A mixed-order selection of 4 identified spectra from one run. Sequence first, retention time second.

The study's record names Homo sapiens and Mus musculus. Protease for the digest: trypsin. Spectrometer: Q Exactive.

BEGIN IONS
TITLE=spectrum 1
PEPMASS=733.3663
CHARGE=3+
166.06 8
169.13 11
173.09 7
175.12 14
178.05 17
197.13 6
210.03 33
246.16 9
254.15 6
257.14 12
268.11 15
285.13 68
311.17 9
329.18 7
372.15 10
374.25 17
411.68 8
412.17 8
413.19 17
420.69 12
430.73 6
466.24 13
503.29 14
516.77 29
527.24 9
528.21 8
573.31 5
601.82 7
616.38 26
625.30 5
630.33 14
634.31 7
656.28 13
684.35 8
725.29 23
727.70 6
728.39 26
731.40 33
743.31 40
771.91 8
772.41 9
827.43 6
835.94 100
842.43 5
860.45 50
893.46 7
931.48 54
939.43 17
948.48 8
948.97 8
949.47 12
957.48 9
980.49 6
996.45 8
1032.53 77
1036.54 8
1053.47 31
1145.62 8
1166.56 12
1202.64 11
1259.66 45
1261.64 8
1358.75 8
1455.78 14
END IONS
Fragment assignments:
m/z 169.13: internal PV-CO
m/z 173.09: internal TA
m/z 175.12: y1+
m/z 197.13: internal PV
m/z 246.16: y2+
m/z 254.15: internal PVG
m/z 257.14: a2+
m/z 285.13: b2+
m/z 311.17: internal PVGG
m/z 329.18: internal EKA
m/z 372.15: b6++
m/z 374.25: y3+
m/z 411.68: b7-H2O++
m/z 412.17: b7-NH3++
m/z 413.19: b3+
m/z 420.69: b7++
m/z 430.73: y7++
m/z 466.24: y8++
m/z 503.29: y4+
m/z 516.77: y9++
m/z 527.24: b10++
m/z 528.21: b4+
m/z 573.31: y10++
m/z 601.82: y11++
m/z 616.38: y5+
m/z 625.30: b12-H2O++
m/z 630.33: y12++
m/z 634.31: b12++
m/z 656.28: b5+
m/z 725.29: b6-H2O+
m/z 728.39: y14++
m/z 731.40: y6+
m/z 743.31: b6+
m/z 771.91: y15++
m/z 772.41: y15++ iso1
m/z 827.43: y16-NH3++
m/z 835.94: y16++
m/z 842.43: y7-H2O+
m/z 860.45: y7+
m/z 931.48: y8+
m/z 939.43: b8+
m/z 948.48: y18-H2O++
m/z 948.97: y18-NH3++
m/z 949.47: y18-NH3++ iso1
m/z 957.48: y18++
m/z 996.45: b9+
m/z 1032.53: y9+
m/z 1053.47: b10+
m/z 1145.62: y10+
m/z 1166.56: b11+
m/z 1202.64: y11+
m/z 1259.66: y12+
m/z 1455.78: y14+
Peptide candidates: {"FHQDQSPVGGLTAEDIEKAR": 0.99}
Eluted at 86.9 min

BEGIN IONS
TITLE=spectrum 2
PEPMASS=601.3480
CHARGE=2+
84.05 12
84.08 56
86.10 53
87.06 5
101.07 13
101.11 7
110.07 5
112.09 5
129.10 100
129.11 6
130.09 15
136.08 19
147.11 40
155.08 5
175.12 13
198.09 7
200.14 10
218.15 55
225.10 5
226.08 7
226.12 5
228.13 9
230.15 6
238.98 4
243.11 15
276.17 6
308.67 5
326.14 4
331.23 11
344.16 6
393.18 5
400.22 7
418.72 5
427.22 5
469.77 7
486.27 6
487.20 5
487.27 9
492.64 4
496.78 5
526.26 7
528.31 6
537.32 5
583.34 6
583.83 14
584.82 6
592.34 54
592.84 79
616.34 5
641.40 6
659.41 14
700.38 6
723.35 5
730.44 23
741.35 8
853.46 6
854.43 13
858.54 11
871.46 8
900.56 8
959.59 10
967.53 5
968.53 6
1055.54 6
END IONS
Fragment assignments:
m/z 84.05: imm(Q-NH3)
m/z 84.08: imm(K-NH3)
m/z 86.10: imm(L/I)
m/z 87.06: imm(N)
m/z 101.07: a1+
m/z 101.11: imm(K)
m/z 129.10: y1-H2O+
m/z 130.09: y1-NH3+
m/z 147.11: y1+
m/z 200.14: y2-H2O+
m/z 218.15: y2+
m/z 225.10: b2-H2O+
m/z 226.08: b2-NH3+
m/z 228.13: internal NL
m/z 230.15: internal TK
m/z 243.11: b2+
m/z 326.14: b3-H2O+
m/z 331.23: y3+
m/z 344.16: b3+
m/z 400.22: internal ATNL
m/z 427.22: b8-H2O++
m/z 526.26: b5-NH3+
m/z 528.31: y10-H2O++
m/z 537.32: y10++
m/z 592.34: parent-H2O++
m/z 592.84: parent-NH3++
m/z 641.40: y6-H2O+
m/z 659.41: y6+
m/z 730.44: y7+
m/z 741.35: b7-NH3+
m/z 853.46: b8-H2O+
m/z 854.43: b8-NH3+
m/z 858.54: y8+
m/z 871.46: b8+
m/z 959.59: y9+
Peptide candidates: {"QNTKATNLIAK": 0.99}
Eluted at 33.1 min

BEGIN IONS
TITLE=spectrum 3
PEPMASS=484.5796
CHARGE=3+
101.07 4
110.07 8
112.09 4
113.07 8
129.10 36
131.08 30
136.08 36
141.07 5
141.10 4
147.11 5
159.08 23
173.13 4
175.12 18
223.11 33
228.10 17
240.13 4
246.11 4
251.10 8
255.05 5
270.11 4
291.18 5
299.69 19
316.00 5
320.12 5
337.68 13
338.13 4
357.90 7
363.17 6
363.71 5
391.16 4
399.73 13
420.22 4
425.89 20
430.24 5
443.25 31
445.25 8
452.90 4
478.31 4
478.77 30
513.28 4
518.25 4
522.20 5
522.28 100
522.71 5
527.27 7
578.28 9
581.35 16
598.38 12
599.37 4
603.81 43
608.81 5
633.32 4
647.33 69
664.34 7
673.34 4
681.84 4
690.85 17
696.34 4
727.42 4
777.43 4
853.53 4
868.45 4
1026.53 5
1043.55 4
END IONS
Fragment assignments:
m/z 112.09: imm(R-NH3)
m/z 131.08: a2+
m/z 136.08: imm(Y)
m/z 141.07: b2-H2O+
m/z 159.08: b2+
m/z 175.12: y1+
m/z 223.11: internal SY-CO
m/z 228.10: b3-H2O+
m/z 246.11: b3+
m/z 251.10: internal SY
m/z 291.18: y5-NH3++
m/z 299.69: y5++
m/z 320.12: internal SSY-H2O
m/z 338.13: internal SSY
m/z 391.16: b4-H2O+
m/z 399.73: y7++
m/z 443.25: y8++
m/z 478.77: y9++
m/z 513.28: y10-H2O++
m/z 522.28: y10++
m/z 581.35: y5-NH3+
m/z 598.38: y5+
m/z 603.81: y11++
m/z 647.33: y12++
m/z 681.84: y13-H2O++
m/z 690.85: y13++
m/z 727.42: y6+
m/z 1026.53: y10-NH3+
m/z 1043.55: y10+
Peptide candidates: {"ASSYSASAEPARVR": 0.99}
Eluted at 40.9 min

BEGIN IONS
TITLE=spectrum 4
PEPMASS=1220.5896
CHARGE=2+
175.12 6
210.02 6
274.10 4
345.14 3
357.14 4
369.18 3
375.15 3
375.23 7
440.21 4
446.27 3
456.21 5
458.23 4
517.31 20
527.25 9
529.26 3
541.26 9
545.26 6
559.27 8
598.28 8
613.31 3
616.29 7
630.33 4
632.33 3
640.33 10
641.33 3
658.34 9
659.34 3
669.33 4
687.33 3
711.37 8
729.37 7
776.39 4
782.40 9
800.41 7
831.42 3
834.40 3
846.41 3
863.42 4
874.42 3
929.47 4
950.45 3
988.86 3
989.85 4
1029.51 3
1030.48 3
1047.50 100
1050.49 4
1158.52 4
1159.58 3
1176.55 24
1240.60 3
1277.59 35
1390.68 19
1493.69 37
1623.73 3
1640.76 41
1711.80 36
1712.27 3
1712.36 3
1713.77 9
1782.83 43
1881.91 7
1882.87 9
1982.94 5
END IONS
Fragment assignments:
m/z 175.12: y1+
m/z 274.10: internal SGE
m/z 345.14: internal ASGE
m/z 375.15: internal SGET
m/z 375.23: y3+
m/z 440.21: b5-H2O+
m/z 446.27: y4+
m/z 458.23: b5+
m/z 517.31: y5+
m/z 541.26: b6-H2O+
m/z 559.27: b6+
m/z 632.33: y6+
m/z 640.33: b7-H2O+
m/z 658.34: b7+
m/z 687.33: y14-NH3++
m/z 711.37: b8-H2O+
m/z 729.37: b8+
m/z 776.39: y8+
m/z 782.40: b9-H2O+
m/z 800.41: b9+
m/z 863.42: y9+
m/z 929.47: b10-H2O+
m/z 950.45: y10+
m/z 1029.51: y11-H2O+
m/z 1030.48: y11-NH3+
m/z 1047.50: y11+
m/z 1050.49: b11+
m/z 1158.52: y12-H2O+
m/z 1176.55: y12+
m/z 1277.59: y13+
m/z 1390.68: y14+
m/z 1493.69: y15+
m/z 1623.73: y16-NH3+
m/z 1640.76: y16+
m/z 1711.80: y17+
m/z 1782.83: y18+
m/z 1881.91: y19+
m/z 1982.94: y20+
Peptide candidates: {"LASGETVAAFCLTEPSSGSDAASIR": 0.99}
Eluted at 129.2 min